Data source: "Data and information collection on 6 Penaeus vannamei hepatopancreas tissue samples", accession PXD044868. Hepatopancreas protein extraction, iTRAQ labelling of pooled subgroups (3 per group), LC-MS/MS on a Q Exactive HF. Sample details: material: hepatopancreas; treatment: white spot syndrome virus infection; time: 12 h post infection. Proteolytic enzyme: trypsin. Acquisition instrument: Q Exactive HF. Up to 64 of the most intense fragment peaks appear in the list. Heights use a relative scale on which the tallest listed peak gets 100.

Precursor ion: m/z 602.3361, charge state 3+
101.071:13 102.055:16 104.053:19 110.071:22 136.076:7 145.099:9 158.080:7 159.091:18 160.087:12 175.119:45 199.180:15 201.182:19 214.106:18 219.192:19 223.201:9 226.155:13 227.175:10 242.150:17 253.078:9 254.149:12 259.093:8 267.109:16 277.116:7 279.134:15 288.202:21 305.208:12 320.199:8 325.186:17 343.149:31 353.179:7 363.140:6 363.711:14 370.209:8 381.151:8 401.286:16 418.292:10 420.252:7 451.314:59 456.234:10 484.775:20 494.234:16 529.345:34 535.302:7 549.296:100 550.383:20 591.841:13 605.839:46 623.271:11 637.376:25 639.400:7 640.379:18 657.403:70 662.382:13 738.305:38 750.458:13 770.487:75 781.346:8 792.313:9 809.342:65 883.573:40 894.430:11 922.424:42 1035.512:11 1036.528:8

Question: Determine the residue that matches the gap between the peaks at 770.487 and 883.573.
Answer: Gap 113.086: leucine or isoleucine (L/I), residue mass 113.084.

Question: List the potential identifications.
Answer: HENLEDALLLQQLLR (confident)

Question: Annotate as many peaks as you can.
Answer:
m/z 175.119: y1
m/z 288.202: y2
m/z 401.286: y3
m/z 529.345: y4
m/z 657.403: y5
m/z 770.487: y6
m/z 883.573: y7
m/z 267.109: b2
m/z 381.151: b3
m/z 494.234: b4
m/z 623.271: b5
m/z 738.305: b6
m/z 809.342: b7
m/z 922.424: b8
m/z 1035.512: b9
m/z 640.379: y5-NH3
m/z 363.140: b3-H2O
m/z 792.313: b7-NH3
m/z 781.346: a7
m/z 894.430: a8
m/z 199.180: LL-CO internal
m/z 227.175: LL internal
m/z 242.150: LQ internal
m/z 370.209: LQQ internal
m/z 101.071: imm Q
m/z 102.055: imm E
m/z 110.071: imm H